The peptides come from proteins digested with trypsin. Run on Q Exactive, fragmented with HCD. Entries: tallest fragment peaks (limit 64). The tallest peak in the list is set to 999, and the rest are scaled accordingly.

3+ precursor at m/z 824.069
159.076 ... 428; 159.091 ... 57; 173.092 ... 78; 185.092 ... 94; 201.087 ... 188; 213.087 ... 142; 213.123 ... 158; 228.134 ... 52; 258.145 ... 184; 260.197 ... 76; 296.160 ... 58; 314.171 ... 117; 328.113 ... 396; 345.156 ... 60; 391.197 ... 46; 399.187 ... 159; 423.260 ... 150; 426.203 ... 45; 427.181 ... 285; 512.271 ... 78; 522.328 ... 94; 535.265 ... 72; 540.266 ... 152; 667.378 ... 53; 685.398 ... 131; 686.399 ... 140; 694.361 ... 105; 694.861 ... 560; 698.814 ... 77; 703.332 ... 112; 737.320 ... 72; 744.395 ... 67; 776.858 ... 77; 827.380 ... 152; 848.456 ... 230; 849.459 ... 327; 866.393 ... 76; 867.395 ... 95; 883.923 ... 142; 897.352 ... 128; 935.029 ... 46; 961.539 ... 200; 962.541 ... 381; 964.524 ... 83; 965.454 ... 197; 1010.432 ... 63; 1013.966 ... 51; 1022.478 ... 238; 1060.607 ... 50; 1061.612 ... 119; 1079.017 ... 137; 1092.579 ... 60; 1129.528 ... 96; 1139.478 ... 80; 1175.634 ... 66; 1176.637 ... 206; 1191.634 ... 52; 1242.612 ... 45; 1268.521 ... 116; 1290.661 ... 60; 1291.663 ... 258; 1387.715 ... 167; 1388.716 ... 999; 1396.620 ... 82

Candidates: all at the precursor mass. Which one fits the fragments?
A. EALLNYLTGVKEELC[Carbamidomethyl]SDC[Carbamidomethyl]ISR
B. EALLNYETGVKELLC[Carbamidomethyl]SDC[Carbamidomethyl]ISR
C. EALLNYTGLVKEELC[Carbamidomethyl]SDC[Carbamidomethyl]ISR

Choose A, EALLNYLTGVKEELC[Carbamidomethyl]SDC[Carbamidomethyl]ISR. Matching b and y ions: 16 for A, 10 for B and 14 for C.

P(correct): 99%
Assigned peaks: y4 at 535.27; y6 at 737.32; y7 at 897.35; y8 at 1010.43; y9 at 1139.48; y10 at 1268.52; y11 at 1396.62; y11++ at 698.81; y13++ at 776.86; y14++ at 827.38; y15++ at 883.92; y16++ at 965.45; y17++ at 1022.48; y18++ at 1079.02; b2 at 201.09; b3 at 314.17; y17-NH3++ at 1013.97; b3-H2O at 296.16; a2 at 173.09; internal TGV at 258.15; internal LNY at 391.20